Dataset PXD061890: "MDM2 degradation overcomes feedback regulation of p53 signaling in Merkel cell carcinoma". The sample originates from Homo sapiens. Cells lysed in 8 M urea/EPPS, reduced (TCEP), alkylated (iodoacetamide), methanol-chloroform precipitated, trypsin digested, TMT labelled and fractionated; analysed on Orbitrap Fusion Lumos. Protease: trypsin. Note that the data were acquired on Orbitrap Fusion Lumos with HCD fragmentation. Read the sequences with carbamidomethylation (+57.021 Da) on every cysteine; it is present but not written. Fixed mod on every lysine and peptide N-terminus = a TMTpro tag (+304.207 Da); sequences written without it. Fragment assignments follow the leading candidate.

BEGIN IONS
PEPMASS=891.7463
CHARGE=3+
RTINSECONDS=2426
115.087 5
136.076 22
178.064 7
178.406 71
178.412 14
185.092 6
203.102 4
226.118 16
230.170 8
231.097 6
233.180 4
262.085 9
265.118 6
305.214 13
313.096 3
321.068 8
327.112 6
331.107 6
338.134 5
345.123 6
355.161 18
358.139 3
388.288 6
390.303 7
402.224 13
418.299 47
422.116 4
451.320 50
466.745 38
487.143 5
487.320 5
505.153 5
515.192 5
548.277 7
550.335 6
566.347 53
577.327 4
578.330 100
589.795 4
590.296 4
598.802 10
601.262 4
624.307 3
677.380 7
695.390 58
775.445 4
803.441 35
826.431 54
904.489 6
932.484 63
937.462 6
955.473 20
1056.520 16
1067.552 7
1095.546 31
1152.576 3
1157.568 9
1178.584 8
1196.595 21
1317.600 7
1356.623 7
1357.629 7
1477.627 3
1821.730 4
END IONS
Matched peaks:
136.08  imm Y
185.09  internal-TT-H2O
203.10  internal-TT
226.12  internal-PQ
231.10  internal-TE
262.09  internal-TC
265.12  internal-YT
305.21  whole tag
321.07  internal-CC
355.16  internal-PQE
390.30  a1+
418.30  b1+
422.12  internal-TCC
451.32  y1+
515.19  internal-CPQE
550.34  a2+
566.35  y2+
578.33  b2+
677.38  y3-H2O+
695.39  y3+
775.45  a4+
803.44  b4+
826.43  y4+
904.49  a5+
932.48  b5+
937.46  y5-H2O+
955.47  y5+
1056.52  y6+
1067.55  a6+
1095.55  b6+
1157.57  y7+
1178.58  b7-H2O+
1196.60  b7+
1317.60  y8+
1356.62  b8+
1357.63  b8+ isotope
1477.63  y9+
Assignment: ICPQEYTCCTTEMEDK (prob. 99%)
Modified residues: only the fixed ones
Formula: C98[13C]14H179N23[15N]4O39S4
Theoretical neutral mass: 2672.2087 Da
Explained intensity: 75%
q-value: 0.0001
Protein: Glypican-6 (GPC6, Q9Y625)
Organism: Homo sapiens
Measured neutral mass: 2672.217 Da
Residues the ladder does not order: P3-Q4